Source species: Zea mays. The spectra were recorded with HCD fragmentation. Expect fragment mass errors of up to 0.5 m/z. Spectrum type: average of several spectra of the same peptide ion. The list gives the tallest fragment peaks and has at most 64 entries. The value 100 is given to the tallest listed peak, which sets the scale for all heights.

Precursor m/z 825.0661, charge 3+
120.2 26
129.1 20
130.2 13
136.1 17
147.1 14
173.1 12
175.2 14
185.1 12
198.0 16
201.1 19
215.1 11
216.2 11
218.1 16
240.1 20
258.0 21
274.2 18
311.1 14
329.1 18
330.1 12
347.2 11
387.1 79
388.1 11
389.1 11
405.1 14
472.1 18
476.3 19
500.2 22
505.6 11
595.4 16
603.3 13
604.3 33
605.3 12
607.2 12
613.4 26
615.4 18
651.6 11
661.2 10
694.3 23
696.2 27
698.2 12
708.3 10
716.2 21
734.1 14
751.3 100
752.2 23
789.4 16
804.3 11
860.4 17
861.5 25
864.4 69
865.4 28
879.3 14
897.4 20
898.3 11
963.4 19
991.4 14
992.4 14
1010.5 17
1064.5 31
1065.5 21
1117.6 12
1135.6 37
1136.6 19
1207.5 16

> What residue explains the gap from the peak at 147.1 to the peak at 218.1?
The gap amounts to 71.0; the matching residue is alanine (A) at residue mass 71.0.

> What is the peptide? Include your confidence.
#1 EQM(+15.99)IDTYLNTLATVLGSMEEAK [99%]

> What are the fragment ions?
y7 = 751.3, b3-18 = 387.1, y8 = 864.4, y11 = 1135.6, y10 = 1064.5, y8 isotope = 865.4, y7 isotope = 752.2, y6 = 694.3, b4-18 = 500.2, y10 isotope = 1065.5, b2 = 258.0, b2-18 = 240.1, b7 = 897.4, y1-18 = 129.1, y2-17 = 201.1, y4 = 476.3, y9 = 963.4, y11 isotope = 1136.6, Imm-Y = 136.1, b8 = 1010.5, y2 = 218.1, y15^2 = 789.4, b10-18 = 1207.5, b7-18 = 879.3, b3 = 405.1, y1 = 147.1, y5 = 607.2, y11-18 = 1117.6, y3 = 347.2, b7 isotope = 898.3